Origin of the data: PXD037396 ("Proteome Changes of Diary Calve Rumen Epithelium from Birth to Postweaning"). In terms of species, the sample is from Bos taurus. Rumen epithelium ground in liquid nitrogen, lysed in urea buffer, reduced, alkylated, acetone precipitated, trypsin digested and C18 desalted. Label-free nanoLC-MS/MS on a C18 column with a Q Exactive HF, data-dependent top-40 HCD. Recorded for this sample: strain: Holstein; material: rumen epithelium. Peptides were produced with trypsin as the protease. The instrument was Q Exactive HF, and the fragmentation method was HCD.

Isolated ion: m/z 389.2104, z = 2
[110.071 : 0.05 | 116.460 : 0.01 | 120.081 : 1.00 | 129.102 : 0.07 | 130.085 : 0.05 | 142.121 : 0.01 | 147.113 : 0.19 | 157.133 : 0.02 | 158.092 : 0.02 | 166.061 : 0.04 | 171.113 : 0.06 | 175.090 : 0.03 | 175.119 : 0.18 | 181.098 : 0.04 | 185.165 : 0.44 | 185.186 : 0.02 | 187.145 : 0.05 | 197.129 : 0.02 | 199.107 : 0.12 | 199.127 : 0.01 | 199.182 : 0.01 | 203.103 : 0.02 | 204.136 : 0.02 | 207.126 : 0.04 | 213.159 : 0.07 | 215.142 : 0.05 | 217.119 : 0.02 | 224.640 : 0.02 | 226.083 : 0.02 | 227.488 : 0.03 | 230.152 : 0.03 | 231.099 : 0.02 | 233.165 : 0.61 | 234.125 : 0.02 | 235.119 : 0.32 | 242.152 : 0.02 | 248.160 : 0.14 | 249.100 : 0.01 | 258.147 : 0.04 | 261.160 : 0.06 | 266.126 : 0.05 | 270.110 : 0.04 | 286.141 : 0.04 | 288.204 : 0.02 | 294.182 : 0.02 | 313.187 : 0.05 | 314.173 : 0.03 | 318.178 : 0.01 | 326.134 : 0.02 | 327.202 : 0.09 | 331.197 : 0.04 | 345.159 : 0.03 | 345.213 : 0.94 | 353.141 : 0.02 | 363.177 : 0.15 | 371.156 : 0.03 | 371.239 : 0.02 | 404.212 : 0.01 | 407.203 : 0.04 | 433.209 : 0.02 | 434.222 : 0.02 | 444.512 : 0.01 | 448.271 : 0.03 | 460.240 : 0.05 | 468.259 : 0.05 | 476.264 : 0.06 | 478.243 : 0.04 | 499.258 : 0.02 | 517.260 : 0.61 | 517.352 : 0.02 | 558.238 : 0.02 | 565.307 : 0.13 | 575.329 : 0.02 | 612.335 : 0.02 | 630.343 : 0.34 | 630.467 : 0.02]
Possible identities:
1. FLGDPTK | 99%
Mods: none
Precursor mass error: -0.8 ppm
Intensity explained: 64%
Bond coverage: 6 of 6
Protein: Carboxylic ester hydrolase (BREH1, F6RL89)
Taxon: Bos taurus
Neutral mass: 776.406 Da
Peptide ends: one end was not made by the enzyme
Annotated peaks: 120.081 is F immonium, 345.213 is y3, 517.260 is y5, 233.165 is a2, 630.343 is y6, 147.113 is y1, 248.160 is y2, 199.107 is internal-PT, 327.202 is y3-H2O, 129.102 is y1-H2O, 261.160 is b2, 171.113 is internal-LG, 130.085 is y1-NH3, 460.240 is y4, 286.141 is internal-LGD, 270.110 is internal-GDP, 181.098 is internal-PT-H2O, 230.152 is y2-H2O, 371.156 is internal-GDPT, 433.209 is b4, 612.335 is y6-H2O, 318.178 is b3